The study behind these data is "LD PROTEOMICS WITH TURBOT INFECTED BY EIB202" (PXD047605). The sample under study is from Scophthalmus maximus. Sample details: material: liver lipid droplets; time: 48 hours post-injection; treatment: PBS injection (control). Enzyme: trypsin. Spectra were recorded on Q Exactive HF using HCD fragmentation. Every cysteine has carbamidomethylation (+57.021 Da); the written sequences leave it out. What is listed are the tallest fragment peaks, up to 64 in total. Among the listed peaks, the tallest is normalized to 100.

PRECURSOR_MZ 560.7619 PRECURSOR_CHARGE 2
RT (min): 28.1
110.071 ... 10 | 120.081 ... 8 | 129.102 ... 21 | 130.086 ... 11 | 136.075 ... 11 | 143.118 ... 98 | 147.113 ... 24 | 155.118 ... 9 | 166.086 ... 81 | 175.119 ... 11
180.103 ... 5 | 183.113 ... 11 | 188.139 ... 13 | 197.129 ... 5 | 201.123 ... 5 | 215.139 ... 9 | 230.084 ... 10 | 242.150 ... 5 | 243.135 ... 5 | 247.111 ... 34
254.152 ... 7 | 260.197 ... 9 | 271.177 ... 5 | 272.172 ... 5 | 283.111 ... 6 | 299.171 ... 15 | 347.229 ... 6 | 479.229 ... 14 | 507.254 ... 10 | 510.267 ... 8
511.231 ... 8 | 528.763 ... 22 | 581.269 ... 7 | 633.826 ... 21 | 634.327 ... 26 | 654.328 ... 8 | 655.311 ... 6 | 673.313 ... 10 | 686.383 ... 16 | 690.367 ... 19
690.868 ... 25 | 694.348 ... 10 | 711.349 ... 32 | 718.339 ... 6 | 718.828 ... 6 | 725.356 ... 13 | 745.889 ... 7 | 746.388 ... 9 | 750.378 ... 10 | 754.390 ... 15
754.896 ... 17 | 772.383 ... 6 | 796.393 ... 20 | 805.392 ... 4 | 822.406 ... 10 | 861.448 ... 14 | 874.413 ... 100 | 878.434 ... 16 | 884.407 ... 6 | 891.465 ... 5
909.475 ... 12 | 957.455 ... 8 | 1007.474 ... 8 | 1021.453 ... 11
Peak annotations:
147.11 → y1
260.20 → y2
347.23 → y3
507.25 → y4
654.33 → y5
711.35 → y6
874.41 → y7
1021.45 → y8
511.23 → y8++
247.11 → b2
129.10 → y1-H2O
130.09 → y1-NH3
957.46 → y8-CH4SO
479.23 → y8-CH4SO++
183.11 → b2-CH4SO
528.76 → precursor-CH4SO++
120.08 → immonium F
136.08 → immonium Y
First choice: VM[Oxidation]YGFCSLK 99%
Mods: oxidation on M2 | Theoretical neutral mass: 1119.5093 Da | Error: -0.0 ppm | Share of listed intensity explained: 35% | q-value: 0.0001 | Neutral mass: 1119.509 Da | Order not fixed by the main ion series: none